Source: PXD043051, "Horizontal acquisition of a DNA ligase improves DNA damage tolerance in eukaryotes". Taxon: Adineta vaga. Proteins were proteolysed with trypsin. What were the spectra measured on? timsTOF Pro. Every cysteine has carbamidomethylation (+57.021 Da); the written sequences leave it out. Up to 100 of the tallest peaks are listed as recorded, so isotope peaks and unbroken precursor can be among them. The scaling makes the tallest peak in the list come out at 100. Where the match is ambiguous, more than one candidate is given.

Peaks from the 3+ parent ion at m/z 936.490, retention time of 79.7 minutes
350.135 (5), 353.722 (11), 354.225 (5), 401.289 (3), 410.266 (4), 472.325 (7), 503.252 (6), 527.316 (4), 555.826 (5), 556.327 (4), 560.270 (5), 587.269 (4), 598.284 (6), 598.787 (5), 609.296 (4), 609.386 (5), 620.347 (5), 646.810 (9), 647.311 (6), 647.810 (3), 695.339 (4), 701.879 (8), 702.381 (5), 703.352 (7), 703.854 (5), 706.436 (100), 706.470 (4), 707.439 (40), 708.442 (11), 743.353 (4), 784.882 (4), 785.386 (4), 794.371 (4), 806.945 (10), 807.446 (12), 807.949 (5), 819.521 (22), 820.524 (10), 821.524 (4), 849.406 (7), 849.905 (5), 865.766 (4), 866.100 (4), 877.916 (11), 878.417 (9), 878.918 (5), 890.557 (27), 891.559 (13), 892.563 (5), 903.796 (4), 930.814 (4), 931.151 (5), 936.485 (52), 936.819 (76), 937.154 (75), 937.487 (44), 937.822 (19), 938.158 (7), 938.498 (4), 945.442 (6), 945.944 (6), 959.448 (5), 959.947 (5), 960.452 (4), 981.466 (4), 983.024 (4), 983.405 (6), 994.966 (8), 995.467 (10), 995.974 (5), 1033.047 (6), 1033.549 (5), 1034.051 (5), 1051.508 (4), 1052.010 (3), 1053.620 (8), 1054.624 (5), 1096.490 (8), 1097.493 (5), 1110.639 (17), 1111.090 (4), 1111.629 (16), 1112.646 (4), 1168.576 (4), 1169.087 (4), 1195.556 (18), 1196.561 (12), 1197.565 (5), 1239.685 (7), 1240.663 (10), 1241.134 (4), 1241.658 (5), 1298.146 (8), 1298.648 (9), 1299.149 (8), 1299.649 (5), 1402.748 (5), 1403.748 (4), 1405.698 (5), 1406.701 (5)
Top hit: VLDSGDGVTHDVPIYEGYALPHAILR
P(correct): 0.99
Close rivals: none close
Molecular formula: C127H195N33O39
Calculated mass: 2806.4290 Da
Matched intensity: 88%
Bonds covered: 17 of 25
Precursor neutral mass: 2806.448 Da
Matched peaks: 706.436 (y6); 936.819 (precursor^3 13C); 937.154 (precursor^3 13C2); 936.485 (precursor^3); 937.487 (precursor^3 13C3); 707.439 (y6 13C); 890.557 (y8); 819.521 (y7); 1195.556 (b12); 1110.639 (y10); 891.559 (y8 13C); 807.446 (y14^2 13C); 1196.561 (b12 13C); 877.916 (b17^2); 708.442 (y6 13C2); 353.722 (y6^2); 820.524 (y7 13C); 806.945 (y14^2); 995.467 (b19^2 13C); 878.417 (b17^2 13C); 1298.648 (y24^2 13C); 646.810 (b13^2); 1299.149 (y24^2 13C2); 1298.146 (y24^2); 701.879 (y12^2); 1096.490 (b11); 994.966 (b19^2); 1053.620 (y9); 703.352 (b14^2); 472.325 (y4); 849.406 (b16^2); 1239.685 (y11); 647.311 (b13^2 13C); 1033.047 (y18^2); 503.252 (internal PIYE); 598.284 (b12^2); 1054.624 (y9 13C); 703.854 (b14^2 13C); 354.225 (y6^2 13C); 609.386 (y5); 892.563 (y8 13C2); 620.347 (y11^2); 1405.698 (b14); 560.270 (internal PIYEG); 1197.565 (b12 13C2); 1097.493 (b11 13C); 1299.649 (y24^2 13C3); 878.918 (b17^2 13C2); 1034.051 (y18^2 13C2); 995.974 (b19^2 13C2); 959.448 (b18^2); 702.381 (y12^2 13C); 1033.549 (y18^2 13C); 849.905 (b16^2 13C); 959.947 (b18^2 13C); 555.826 (y10^2); 1406.701 (b14 13C); 350.135 (internal YEG); 807.949 (y14^2 13C2); 1402.748 (y12); 598.787 (b12^2 13C); 743.353 (b8); 866.100 (y24^3 13C); 527.316 (y9^2); 981.466 (b10); 960.452 (b18^2 13C2); 821.524 (y7 13C2); 784.882 (b15^2); 410.266 (y7^2); 556.327 (y10^2 13C); 1403.748 (y12 13C); 587.269 (b6); 1111.090 (y20^2); 865.766 (y24^3); 785.386 (b15^2 13C); 1051.508 (b20^2); 647.810 (b13^2 13C2); 1052.010 (b20^2 13C); 401.289 (y3)